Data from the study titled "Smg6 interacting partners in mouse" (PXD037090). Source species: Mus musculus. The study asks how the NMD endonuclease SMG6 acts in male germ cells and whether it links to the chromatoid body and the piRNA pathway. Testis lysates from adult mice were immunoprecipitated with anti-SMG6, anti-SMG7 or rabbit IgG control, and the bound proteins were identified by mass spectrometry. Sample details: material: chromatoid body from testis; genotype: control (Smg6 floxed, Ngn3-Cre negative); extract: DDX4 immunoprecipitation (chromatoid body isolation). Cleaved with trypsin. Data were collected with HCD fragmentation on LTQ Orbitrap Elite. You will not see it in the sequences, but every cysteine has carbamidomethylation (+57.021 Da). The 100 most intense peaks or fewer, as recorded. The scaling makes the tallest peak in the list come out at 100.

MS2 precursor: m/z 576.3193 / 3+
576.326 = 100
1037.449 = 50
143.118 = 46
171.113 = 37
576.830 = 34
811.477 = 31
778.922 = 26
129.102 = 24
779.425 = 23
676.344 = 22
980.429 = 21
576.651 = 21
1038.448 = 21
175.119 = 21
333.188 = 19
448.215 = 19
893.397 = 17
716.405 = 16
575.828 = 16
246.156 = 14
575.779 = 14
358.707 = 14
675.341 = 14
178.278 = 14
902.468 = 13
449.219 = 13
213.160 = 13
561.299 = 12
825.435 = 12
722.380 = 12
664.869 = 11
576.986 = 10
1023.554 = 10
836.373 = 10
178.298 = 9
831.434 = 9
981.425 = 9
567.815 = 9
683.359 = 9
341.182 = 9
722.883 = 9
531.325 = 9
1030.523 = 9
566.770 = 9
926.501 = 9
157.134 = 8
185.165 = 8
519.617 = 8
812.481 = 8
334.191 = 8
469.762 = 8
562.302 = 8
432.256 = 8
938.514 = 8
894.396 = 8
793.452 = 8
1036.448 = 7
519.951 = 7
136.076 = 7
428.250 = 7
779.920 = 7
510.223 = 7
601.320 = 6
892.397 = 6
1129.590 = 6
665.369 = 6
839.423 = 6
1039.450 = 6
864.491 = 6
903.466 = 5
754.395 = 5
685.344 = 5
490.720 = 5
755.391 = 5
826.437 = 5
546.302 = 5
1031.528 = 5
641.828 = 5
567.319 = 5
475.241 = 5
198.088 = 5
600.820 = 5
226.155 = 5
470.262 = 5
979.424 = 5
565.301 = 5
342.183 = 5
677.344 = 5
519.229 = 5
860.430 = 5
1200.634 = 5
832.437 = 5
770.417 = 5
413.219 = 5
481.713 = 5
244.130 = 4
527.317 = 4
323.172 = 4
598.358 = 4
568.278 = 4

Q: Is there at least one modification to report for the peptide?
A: Negative.

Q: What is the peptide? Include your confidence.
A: {"AVLDKAVQADGQVKER": "high"}

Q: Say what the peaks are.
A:
mz,ion
143.118,a(2)
171.113,b(2)
175.119,y(1)
358.707,y(6)++
428.250,int. LDKA
432.256,y(3)
519.617,y(14)+++
519.951,y(14)+++ 13C
527.317,b(5)
531.325,y(4)
565.301,y(10)++
598.358,b(6)
600.820,y(11)++
601.320,y(11)++ 13C
664.869,y(12)++
665.369,y(12)++ 13C
716.405,y(6)
722.380,y(13)++
722.883,y(13)++ 13C
778.922,y(14)++
779.425,y(14)++ 13C
779.920,y(14)++ 13C2
831.434,y(7)
832.437,y(7) 13C
902.468,y(8)
903.466,y(8) 13C
1030.523,y(9)
1031.528,y(9) 13C
1129.590,y(10)
1200.634,y(11)
Another precursor seems to contribute: VLIAAHGNSLR (2+, m/z 575.84): b(2) 213.160, y(5) 546.302, y(6) 683.359, y(7) 754.395, y(8) 825.435, y(9) 938.514